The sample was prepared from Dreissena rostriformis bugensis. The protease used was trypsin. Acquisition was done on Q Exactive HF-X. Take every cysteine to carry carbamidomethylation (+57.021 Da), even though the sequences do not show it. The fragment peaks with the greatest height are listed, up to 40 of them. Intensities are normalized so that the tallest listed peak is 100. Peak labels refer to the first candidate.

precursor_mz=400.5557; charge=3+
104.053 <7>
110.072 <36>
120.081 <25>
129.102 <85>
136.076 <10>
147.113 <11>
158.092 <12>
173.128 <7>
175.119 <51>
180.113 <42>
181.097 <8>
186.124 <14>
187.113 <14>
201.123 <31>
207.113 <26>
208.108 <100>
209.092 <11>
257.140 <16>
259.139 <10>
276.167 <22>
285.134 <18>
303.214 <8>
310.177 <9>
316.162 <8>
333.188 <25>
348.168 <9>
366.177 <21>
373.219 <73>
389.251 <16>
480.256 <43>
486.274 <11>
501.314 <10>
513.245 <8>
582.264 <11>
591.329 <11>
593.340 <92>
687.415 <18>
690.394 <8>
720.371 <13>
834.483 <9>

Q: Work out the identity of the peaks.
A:
- 175.119: y1
- 276.167: y2
- 373.219: y3
- 187.113: y3²⁺
- 501.314: y4
- 687.415: y6
- 834.483: y7
- 486.274: y8²⁺
- 366.177: b3
- 513.245: b4
- 158.092: y1-NH3
- 259.139: y2-NH3
- 348.168: b3-H2O
- 582.264: b5-H2O
- 201.123: a2
- 110.072: imm H
- 120.081: imm F

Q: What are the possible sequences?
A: DLHFSVKPTR, 99%

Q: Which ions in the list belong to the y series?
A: y1, y2, y3, y4, y6, y7 and y8.

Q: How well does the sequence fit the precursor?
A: The calculated m/z is 400.5559, so the error is -0.5 ppm.

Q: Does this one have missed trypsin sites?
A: None were missed.

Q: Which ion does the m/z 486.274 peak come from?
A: m/z 486.274 is due to y8²⁺, that is, the last 8 residues (HFSVKPTR), charge 2+.